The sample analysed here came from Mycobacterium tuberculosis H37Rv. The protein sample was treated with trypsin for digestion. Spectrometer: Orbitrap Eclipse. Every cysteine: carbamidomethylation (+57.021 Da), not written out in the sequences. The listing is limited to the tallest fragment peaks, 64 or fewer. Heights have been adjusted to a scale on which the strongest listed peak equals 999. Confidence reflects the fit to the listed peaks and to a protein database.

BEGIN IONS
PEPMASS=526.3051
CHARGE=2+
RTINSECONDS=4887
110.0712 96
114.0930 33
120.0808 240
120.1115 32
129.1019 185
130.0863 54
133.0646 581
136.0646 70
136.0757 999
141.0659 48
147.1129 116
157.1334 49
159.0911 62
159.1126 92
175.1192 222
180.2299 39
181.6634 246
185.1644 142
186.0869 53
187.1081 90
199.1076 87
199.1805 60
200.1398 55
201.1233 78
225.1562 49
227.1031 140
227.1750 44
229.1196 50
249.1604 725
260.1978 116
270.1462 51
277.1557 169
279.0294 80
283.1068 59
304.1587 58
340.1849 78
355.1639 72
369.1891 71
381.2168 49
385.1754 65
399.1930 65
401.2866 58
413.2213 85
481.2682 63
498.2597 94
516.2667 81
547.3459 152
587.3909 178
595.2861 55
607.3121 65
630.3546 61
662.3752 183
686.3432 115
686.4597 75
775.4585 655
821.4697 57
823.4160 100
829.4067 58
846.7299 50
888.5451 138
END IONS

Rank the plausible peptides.
1. YLLDTSVIK (high, 99%)

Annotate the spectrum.
Imm-Y (136.0757) | a2 (249.1604) | y7 (775.4585) | y1-H2O (129.1019) | y6 (662.3752) | b2 (277.1557) | y5 (547.3459) | y8 (888.5451) | y1 (147.1129) | y2 (260.1978) | int(SV-CO) (159.1126) | int(SV) (187.1081) | int(LD-CO) (201.1233) | int(LL-CO) (199.1805) | y1-NH3 (130.0863) | int(LD) (229.1196) | int(LL) (227.1750)